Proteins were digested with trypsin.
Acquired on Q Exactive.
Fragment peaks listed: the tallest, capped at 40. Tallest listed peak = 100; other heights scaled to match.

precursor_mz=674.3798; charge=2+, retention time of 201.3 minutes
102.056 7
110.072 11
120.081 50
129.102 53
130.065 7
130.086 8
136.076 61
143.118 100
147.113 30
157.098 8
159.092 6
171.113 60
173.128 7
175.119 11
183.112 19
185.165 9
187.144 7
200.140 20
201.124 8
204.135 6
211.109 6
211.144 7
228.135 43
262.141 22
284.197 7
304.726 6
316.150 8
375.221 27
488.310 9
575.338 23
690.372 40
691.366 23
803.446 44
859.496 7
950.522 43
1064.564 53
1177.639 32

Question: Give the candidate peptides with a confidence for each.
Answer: AVINFLDSILDK, 99%

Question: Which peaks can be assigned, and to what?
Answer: a2 143.118, b2 171.113, y1-H2O 129.102, y9 1064.564, imm F 120.081, y7 803.446, y8 950.522, internal IN 228.135, y6 690.372, y10 1177.639, y1 147.113, y3 375.221, y5 575.338, y2 262.141, internal IN-CO 200.140, internal SI-H2O 183.112, y4 488.310, internal LDS 316.150, y1-NH3 130.086, internal SI 201.124, b3 284.197, internal SI-CO 173.128

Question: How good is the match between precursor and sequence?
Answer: m/z calculated: 674.3796. Resulting error: +0.4 ppm.